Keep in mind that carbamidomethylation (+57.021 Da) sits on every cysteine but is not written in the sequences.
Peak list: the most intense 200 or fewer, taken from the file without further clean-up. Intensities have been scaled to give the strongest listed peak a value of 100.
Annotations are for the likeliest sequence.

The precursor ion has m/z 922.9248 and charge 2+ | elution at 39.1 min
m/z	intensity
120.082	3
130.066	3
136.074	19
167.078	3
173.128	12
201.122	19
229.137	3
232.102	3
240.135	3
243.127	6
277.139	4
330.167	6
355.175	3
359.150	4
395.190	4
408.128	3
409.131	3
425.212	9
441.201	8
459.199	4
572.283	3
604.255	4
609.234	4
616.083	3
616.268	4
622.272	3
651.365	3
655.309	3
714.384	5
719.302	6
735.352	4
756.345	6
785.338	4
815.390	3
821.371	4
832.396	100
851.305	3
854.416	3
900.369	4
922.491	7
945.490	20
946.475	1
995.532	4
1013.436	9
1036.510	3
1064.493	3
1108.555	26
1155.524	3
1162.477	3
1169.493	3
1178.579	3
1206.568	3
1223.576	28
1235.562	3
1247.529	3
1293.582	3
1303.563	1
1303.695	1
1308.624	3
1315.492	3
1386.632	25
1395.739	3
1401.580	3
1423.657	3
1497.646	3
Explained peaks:
- 425.212: y3 +YSR
- 572.283: y4 +F
- 735.352: y5 +Y
- 832.396: y6 +P
- 945.490: y7 +L
- 1108.555: y8 +Y
- 1223.576: y9 +D
- 1386.632: y10 +Y
- 201.122: b2 +SI
- 330.167: b3 +E
- 622.272: b5 +EY
- 900.369: b7 +DY
- 1013.436: b8 +L
- 1206.568: y9-NH3
- 1497.646: y11-H2O
- 441.201: b4-H2O
- 604.255: b5-H2O
- 719.302: b6-H2O
- 173.128: a2
- 120.082: imm(F)
- 136.074: imm(Y)
Rank 1: SIEEYDYLPYFYSR, probability 0.99
Chemical formula: C88H117N17O27; Precursor mass error: +2.5 ppm; Explained intensity: 68%; Bond coverage: 10 of 13; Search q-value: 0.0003

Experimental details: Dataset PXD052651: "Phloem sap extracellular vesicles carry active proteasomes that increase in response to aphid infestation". Biological source: Cucumis melo var. momordica. The proteins underwent trypsin digestion. Instrument for these spectra: TripleTOF 5600.